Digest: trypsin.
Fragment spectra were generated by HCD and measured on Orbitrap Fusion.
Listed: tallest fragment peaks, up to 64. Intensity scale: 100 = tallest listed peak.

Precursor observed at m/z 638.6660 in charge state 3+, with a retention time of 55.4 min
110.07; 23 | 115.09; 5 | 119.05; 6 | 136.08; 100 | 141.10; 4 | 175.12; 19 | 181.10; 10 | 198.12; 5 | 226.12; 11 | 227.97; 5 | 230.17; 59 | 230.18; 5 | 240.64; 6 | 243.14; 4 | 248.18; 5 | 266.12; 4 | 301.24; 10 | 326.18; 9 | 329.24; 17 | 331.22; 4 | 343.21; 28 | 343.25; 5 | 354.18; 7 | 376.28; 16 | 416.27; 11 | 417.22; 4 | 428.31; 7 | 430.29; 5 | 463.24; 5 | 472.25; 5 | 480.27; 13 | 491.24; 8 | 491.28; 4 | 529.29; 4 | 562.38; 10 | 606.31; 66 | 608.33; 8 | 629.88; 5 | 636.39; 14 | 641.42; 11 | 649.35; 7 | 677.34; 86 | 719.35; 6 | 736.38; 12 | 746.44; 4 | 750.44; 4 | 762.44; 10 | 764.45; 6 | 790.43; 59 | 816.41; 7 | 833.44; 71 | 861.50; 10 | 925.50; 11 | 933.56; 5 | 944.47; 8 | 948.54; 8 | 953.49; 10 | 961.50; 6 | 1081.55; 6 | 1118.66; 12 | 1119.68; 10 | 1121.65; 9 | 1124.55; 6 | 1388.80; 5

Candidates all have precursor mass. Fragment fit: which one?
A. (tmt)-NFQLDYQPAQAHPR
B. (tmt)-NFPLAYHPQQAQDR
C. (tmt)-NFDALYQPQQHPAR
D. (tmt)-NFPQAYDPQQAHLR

The peptide is (tmt)-NFDALYQPQQHPAR (C). The matched b and y ions number 5 for A, 3 for B, 16 for C and 2 for D.

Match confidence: confident, 99%
Ions assigned: y1 175.12; y3 343.21; y4 480.27; y4^2 240.64; y5 608.33; y6 736.38; y7 833.44; y7^2 417.22; y8 961.50; y9 1124.55; b2 491.28; b3 606.31; b4 677.34; b5 790.43; b6 953.49; b7 1081.55; y3-NH3 326.18; y4-NH3 463.24; y6-NH3 719.35; y7-NH3 816.41; y8-NH3 944.47; a4 649.35; a5 762.44; a6 925.50; int. QP-CO 198.12; int. QP 226.12; int. QH 266.12; int. QPQ 354.18; int. PQQH 491.24; Imm-H 110.07; Imm-Y 136.08; whole tag 230.17